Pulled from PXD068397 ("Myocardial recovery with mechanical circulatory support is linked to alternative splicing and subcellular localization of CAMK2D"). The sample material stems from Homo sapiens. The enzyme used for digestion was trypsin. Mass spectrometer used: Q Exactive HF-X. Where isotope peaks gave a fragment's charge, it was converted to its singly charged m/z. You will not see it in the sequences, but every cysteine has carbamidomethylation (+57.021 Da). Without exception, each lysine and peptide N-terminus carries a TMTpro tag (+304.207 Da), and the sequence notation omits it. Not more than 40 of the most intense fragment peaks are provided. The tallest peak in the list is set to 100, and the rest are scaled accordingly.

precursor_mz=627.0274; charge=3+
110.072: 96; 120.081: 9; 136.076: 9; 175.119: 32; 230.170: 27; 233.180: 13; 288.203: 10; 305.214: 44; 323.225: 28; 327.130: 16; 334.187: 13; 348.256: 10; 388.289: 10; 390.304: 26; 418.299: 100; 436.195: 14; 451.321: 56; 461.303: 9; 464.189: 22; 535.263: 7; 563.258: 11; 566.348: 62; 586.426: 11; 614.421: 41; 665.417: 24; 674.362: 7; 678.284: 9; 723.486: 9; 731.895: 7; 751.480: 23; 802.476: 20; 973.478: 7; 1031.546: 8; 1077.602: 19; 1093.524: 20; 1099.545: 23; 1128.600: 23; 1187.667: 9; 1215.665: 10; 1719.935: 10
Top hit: IPVHPNDHVN[Deamidated]K (99%)
Explained intensity: 70%
Cleavages seen: 8 of 10
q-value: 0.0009
Annotated peaks: y1 = 451.321, y2 = 566.348, y3 = 665.417, y4 = 802.476, y6 = 1031.546, y7 = 1128.600, b1 = 418.299, b3 = 614.421, b4 = 751.480, b7 = 1077.602, a1 = 390.304, a3 = 586.426, a4 = 723.486, internal PND = 327.130, internal PVH = 334.187, internal HPND = 464.189, internal PNDHV = 563.258, internal PNDHVN[Deamidated] = 678.284, immonium H = 110.072, cleaved tag = 305.214